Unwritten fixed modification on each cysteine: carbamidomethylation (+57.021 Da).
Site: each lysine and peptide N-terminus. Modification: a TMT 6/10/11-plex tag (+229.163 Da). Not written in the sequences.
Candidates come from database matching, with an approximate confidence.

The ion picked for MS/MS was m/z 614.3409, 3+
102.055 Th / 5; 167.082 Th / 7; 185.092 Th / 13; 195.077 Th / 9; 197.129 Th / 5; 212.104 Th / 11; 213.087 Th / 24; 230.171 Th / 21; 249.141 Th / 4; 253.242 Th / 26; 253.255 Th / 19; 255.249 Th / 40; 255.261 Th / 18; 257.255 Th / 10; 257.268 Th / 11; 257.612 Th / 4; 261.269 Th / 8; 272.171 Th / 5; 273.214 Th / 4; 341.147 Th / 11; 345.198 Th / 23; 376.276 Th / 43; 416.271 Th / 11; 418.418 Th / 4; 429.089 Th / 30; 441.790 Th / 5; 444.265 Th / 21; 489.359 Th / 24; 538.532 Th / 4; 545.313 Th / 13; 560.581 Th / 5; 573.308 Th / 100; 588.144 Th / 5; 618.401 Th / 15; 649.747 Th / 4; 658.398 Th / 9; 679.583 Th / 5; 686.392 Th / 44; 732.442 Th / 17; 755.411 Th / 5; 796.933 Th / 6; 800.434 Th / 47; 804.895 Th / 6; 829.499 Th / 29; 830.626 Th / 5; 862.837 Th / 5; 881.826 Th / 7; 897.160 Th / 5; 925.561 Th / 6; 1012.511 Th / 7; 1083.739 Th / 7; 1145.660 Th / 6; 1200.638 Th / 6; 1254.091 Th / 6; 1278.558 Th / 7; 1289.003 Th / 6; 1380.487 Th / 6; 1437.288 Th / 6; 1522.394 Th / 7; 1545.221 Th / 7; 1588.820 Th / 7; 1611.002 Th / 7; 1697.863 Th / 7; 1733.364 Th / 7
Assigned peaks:
376.276 → y1
489.359 → y2
618.401 → y3
732.442 → y4
829.499 → y5
345.198 → b1
444.265 → b2
573.308 → b3
686.392 → b4
800.434 → b5
1012.511 → b7
416.271 → a2
545.313 → a3
658.398 → a4
185.092 → internal PD-CO
212.104 → internal NP
213.087 → internal PD
341.147 → internal PNE
102.055 → imm E
230.171 → intact tag
Candidate sequences:
  DVELNPDPNEIK (almost certain)
Modifications: only the fixed ones
Calculated monoisotopic mass: 1839.9984 Da
Precursor mass error: +1.3 ppm
Intensity explained: 57%
Bonds covered: 10 of 11
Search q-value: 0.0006
Neutral mass: 1840.001 Da

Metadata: The sample is from Cyprinodon variegatus. Sample conditions: run type: fraction series; material: liver; sex: male; TMT mix: 5 ethinyl estradiol 100 ng/L pools and 5 solvent control (DMSO) pools; time: 7 days exposure. Digestion enzyme: trypsin. Mass spectrometer: LTQ Orbitrap Elite.